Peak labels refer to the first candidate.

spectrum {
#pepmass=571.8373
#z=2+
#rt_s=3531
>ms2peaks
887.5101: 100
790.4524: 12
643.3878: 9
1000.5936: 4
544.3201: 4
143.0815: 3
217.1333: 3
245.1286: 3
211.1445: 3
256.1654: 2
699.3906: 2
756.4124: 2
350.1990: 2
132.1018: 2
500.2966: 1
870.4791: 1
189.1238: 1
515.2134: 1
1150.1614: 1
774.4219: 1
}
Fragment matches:
132.1018  y1 +L
189.1238  y2 +G
544.3201  y5 +RQA
643.3878  y6 +V
790.4524  y7 +F
887.5101  y8 +P
1000.5936  y9 +L
143.0815  b2 +AA
256.1654  b3 +L
870.4791  y8-NH3
211.1445  internal LP
217.1333  internal PF-CO
245.1286  internal PF
500.2966  internal PFVR
699.3906  internal PFVRQA
Best candidate: AALPFVRQAGL 99%
Precursor error: -0.6 ppm | Matched intensity: 96% | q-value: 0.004 | Taxon: Homo sapiens | Neutral mass: 1141.660 Da | Order not fixed by the main ion series: R7-A9

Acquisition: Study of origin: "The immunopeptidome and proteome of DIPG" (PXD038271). This one is from Homo sapiens. Keep in mind that nobody digested this sample with a protease before measuring it.